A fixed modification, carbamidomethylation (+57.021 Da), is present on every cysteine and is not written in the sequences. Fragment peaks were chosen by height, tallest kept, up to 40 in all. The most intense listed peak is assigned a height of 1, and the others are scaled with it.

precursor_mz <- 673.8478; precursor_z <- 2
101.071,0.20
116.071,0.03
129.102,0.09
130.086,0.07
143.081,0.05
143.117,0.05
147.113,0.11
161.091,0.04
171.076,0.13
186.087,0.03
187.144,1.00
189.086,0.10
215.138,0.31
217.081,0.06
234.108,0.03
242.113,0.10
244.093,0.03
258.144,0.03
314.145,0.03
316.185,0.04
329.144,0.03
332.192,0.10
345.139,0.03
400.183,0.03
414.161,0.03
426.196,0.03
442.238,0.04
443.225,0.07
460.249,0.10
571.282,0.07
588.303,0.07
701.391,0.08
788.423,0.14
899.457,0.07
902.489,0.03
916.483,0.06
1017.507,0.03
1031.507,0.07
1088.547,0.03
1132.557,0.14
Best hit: TLTDQSLQQGQK
Confidence: very strong
Alternative assignments: none
Formula: C55H95N17O22; Precursor error: -2.0 ppm; Intensity explained: 83%; Bond coverage: 9 of 11; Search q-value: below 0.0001; Taxon: Danio rerio; Observed mass: 1345.681 Da; Order not shown by the fragments: T1-L2, G10-Q11
Fragment matches: a2 (187.144) | b2 (215.138) | Imm-Q (101.071) | y7 (788.423) | y10 (1132.557) | y1 (147.113) | y3 (332.192) | internal TD-CO (189.086) | y4 (460.249) | y1-H2O (129.102) | y6 (701.391) | y1-NH3 (130.086) | y8-NH3 (899.457) | y5-NH3 (571.282) | y5 (588.303) | y9 (1031.507) | y4-NH3 (443.225) | y8 (916.483) | internal TD (217.081) | b3 (316.185) | y4-H2O (442.238) | y2-NH3 (258.144) | internal QQG (314.145) | internal DQ (244.093) | internal TDQ (345.139) | internal QG (186.087)

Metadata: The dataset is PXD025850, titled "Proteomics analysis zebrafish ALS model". Sample from Danio rerio. Experimental condition: material: whole larvae; time: 6 days post fertilization. Proteins were digested with trypsin. The mass spectrometer used for acquisition was Q Exactive.